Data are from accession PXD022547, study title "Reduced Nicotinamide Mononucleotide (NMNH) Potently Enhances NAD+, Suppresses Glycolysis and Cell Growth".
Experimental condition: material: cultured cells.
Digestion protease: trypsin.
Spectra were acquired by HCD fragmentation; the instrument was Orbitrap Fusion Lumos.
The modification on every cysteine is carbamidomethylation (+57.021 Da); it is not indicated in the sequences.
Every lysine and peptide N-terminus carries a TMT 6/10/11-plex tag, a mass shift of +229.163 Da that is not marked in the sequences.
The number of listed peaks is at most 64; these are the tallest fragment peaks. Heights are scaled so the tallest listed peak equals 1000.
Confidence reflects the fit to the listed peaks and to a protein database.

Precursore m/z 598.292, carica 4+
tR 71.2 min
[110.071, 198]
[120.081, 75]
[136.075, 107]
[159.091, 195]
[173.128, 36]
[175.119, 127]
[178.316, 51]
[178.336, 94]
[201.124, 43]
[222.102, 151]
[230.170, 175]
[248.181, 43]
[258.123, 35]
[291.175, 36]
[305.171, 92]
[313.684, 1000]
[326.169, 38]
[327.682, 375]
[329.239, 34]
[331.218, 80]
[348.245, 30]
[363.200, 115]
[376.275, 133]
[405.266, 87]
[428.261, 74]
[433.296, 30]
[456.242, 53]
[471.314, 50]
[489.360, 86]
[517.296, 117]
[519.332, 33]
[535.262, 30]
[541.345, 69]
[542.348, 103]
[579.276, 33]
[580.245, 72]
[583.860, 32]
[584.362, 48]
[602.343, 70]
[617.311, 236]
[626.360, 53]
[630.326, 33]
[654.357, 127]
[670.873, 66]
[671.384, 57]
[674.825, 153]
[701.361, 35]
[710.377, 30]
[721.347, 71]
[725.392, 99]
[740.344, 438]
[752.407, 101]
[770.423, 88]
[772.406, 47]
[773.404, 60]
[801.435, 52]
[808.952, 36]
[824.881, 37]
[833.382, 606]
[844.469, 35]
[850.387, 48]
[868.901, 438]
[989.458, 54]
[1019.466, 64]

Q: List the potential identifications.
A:
* TWHAWMDNIREWCISR (prob. 0.99)

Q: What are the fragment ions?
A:
110.07 → H immonium
159.09 → W immonium
173.13 → int. IS-CO
175.12 → y1
201.12 → int. IS
230.17 → whole tag
258.12 → int. AW
327.68 → b3^2
331.22 → b1
363.20 → b4^2
456.24 → b5^2
517.30 → b2
535.26 → y4
579.28 → b7^2
617.31 → y9^2
626.36 → a3
654.36 → b3
674.83 → y10^2
721.35 → y5
725.39 → b4
740.34 → y11^2
833.38 → y12^2
850.39 → y6
868.90 → y13^2
989.46 → y7-NH3

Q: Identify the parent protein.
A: Valine--tRNA ligase (VARS1, P26640), residues 708 to 723.

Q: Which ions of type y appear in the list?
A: y1, y4, y5, y6, y9, y10, y11, y12 and y13.

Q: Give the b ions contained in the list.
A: b1, b2, b3, b4, b5 and b7.